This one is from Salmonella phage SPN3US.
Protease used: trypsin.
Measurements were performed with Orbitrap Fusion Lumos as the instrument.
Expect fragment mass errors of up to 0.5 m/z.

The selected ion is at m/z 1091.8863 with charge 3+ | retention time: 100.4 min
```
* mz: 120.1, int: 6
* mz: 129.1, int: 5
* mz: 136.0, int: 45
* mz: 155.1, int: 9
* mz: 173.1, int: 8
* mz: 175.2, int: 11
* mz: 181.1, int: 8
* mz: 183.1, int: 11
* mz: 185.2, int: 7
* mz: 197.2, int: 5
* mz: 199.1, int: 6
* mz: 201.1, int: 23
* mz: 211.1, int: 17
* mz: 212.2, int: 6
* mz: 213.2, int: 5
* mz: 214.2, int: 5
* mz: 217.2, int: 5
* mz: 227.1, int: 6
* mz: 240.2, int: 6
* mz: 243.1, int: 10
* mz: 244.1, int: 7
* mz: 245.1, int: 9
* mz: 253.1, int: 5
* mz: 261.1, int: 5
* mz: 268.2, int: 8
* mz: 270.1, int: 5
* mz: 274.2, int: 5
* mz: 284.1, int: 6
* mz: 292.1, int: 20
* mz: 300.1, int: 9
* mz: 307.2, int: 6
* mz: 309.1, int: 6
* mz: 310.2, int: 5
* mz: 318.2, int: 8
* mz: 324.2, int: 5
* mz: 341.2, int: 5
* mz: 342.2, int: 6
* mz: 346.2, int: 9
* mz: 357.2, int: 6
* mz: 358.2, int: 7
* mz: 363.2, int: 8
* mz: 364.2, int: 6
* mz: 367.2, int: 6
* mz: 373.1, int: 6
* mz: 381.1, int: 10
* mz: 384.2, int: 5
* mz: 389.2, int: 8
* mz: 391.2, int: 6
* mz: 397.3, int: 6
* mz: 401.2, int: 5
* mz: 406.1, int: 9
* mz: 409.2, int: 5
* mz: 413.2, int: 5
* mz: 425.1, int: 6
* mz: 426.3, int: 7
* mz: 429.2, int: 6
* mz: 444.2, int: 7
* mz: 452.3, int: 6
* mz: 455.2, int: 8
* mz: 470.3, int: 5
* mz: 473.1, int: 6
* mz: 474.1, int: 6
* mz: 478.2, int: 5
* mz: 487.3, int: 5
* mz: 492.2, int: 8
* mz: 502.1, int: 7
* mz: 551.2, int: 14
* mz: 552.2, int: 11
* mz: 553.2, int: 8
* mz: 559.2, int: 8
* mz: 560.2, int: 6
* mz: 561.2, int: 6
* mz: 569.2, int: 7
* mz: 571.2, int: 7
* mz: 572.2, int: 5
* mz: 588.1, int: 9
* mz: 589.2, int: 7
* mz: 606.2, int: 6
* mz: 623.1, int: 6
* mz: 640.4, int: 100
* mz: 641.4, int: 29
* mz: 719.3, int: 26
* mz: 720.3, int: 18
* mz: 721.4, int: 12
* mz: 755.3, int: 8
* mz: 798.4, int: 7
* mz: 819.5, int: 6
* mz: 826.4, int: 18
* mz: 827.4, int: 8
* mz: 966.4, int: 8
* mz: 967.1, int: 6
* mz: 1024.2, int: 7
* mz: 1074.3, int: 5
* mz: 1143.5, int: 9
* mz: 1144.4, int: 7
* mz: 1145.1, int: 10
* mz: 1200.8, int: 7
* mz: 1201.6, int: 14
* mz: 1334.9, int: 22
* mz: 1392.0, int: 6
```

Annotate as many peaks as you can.
120.1 is imm F, 136.0 is imm Y, 175.2 is y1, 183.1 is b2-H2O, 201.1 is b2, 274.2 is y2, 346.2 is b3-H2O, 373.1 is y3, 444.2 is y4, 492.2 is b4, 588.1 is b5-H2O, 606.2 is b5, 640.4 is y6, 641.4 is y6 isotope, 755.3 is y7, 826.4 is y8, 827.4 is y8 isotope, 966.4 is y18^2+, 1143.5 is y11, 1144.4 is y11 isotope, 1201.6 is y23^2+, 1334.9 is y26^2+

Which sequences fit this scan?
EAYQNPGILAAVDREIFGADTTDADPVAVVR
Est. probability: 0.99
Alternatives: none found

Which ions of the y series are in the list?
y1, y2, y3, y4, y6, y7, y8, y11, y18, y23 and y26.

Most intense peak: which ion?
The signal at m/z 640.4 corresponds to y6, namely the last 6 residues (PVAVVR), charge 1+.